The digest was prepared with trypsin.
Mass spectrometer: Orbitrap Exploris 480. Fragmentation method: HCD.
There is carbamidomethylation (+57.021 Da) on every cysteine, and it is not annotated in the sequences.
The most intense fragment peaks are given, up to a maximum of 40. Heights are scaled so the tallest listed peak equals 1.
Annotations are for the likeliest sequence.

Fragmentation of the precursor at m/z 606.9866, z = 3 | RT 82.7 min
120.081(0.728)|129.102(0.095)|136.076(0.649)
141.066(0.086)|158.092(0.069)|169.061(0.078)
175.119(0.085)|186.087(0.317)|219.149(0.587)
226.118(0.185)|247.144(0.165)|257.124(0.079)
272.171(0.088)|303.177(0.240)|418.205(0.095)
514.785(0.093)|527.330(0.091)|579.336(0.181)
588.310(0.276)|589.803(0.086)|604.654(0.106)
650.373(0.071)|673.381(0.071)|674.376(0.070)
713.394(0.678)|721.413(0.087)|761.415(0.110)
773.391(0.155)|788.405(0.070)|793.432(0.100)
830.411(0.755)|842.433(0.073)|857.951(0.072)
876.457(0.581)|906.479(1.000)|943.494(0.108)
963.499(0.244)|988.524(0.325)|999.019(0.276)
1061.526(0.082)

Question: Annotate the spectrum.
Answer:
mz,ion
136.076,Imm-Y
158.092,y1-NH3
175.119,y1
186.087,int GQ
303.177,y2
418.205,y3
514.785,b10-H2O(2+)
527.330,b5
588.310,y5
713.394,b7
773.391,y7
830.411,y8
876.457,b8
943.494,y9

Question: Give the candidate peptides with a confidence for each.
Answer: RALSVADYLGGQGIDQR
Est. probability: 0.99

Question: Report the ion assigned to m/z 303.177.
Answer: The peak at m/z 303.177 is the ion y2, which here means the last 2 residues (QR), charge 1+.

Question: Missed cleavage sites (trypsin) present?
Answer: 1 left uncut: after R1.